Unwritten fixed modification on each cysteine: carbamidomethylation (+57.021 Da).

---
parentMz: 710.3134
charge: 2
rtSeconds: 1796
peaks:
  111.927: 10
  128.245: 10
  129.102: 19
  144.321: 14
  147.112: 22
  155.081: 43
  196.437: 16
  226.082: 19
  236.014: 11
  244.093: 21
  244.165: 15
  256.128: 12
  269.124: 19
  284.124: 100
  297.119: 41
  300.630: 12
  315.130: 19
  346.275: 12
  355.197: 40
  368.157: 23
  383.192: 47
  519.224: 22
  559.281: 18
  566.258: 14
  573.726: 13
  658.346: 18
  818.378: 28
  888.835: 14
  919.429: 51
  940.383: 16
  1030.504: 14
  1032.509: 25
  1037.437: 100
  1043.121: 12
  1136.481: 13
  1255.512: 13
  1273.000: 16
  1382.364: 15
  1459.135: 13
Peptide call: PGEVPCDVCTGTK
Confidence in the match: almost certain
PTMs: only the fixed ones; Formula: C57H94N16O22S2; Precursor error: -3.3 ppm; Explained intensity: 48%; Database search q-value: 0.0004; Precursor neutral mass: 1418.612 Da
Explained peaks: 129.102 y_1-H2O, 147.112 y_1, 155.081 b_2, 256.128 a_3, 284.124 b_3, 355.197 a_4, 383.192 b_4, 519.224 y_9^2, 566.258 y_5, 940.383 y_8, 1037.437 y_9, 1255.512 b_12-H2O

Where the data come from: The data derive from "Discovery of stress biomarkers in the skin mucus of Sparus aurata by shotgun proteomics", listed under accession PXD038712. Taxon: Sparus aurata. Sample details: material: skin mucus; treatment: hypoxia. Digested with trypsin. Spectra from Q Exactive.